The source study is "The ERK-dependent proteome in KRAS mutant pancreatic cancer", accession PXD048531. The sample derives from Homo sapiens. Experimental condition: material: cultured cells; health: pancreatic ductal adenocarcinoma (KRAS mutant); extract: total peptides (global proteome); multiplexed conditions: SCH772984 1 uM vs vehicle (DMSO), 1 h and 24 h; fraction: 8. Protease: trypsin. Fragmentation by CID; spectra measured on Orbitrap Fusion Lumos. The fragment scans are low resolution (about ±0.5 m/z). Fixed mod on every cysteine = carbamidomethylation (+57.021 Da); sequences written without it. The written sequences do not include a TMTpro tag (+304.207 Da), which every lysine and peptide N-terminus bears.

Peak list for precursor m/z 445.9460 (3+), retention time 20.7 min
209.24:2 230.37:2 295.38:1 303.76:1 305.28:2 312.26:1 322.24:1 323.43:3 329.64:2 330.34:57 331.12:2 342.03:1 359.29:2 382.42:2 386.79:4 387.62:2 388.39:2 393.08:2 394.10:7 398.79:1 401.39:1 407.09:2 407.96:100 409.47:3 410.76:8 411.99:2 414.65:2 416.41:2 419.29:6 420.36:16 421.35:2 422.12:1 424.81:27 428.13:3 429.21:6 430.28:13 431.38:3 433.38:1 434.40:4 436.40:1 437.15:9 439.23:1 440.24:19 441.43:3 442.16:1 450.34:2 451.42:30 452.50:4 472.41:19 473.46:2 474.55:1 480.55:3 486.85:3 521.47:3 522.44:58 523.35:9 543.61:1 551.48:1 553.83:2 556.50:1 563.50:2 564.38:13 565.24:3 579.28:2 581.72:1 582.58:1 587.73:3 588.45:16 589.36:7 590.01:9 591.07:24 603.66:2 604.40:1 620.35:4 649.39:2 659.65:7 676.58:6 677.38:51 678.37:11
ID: STAIHAK
P(correct): 99%
PTMs: only the fixed ones | Elemental formula: C47[13C]14H104N12[15N]4O16 | Theoretical neutral mass: 1334.8167 Da | Mass error: -0.4 ppm | Backbone bonds with an ion: 4 of 6 | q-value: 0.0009 | Species: Homo sapiens
Ion assignments:
* 407.96 = b5²⁺
* 522.44 = y2
* 330.34 = b4-H2O²⁺ or y3²⁺
* 677.38 = b4
* 451.42 = y1
* 440.24 = precursor-H2O³⁺
* 564.38 = b3
* 678.37 = b4 13C
* 523.35 = y2 13C
* 386.79 = y4²⁺
* 452.50 = y1 13C
* 565.24 = b3 13C